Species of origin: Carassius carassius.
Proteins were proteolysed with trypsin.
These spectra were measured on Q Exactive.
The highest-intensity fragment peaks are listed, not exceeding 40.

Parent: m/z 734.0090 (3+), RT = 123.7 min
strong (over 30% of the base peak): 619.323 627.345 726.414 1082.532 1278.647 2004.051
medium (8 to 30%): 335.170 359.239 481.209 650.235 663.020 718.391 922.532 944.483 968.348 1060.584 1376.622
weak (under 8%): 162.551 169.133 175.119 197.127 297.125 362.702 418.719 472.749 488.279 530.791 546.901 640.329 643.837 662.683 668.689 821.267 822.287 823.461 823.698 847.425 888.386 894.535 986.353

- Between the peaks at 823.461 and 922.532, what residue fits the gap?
  For a gap of 99.071, the match is valine (V), with residue mass 99.068.

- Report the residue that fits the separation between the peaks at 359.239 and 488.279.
  A gap of 129.040 fits glutamate (E), residue mass 129.043.

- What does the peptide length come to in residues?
  18 residues long.

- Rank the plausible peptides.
  LLREDVPVS[Phospho]S[Phospho]PEVMEAIR
Estimated probability: 0.99

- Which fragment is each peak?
  175.119	y1
359.239	y3
488.279	y4
619.323	y5
718.391	y6
847.425	y7
944.483	y8
472.749	y8++
627.345	b5
726.414	b6
823.461	b7
922.532	b8
1376.622	y12-H3PO4
894.535	a8
169.133	VP-CO internal
197.127	VP internal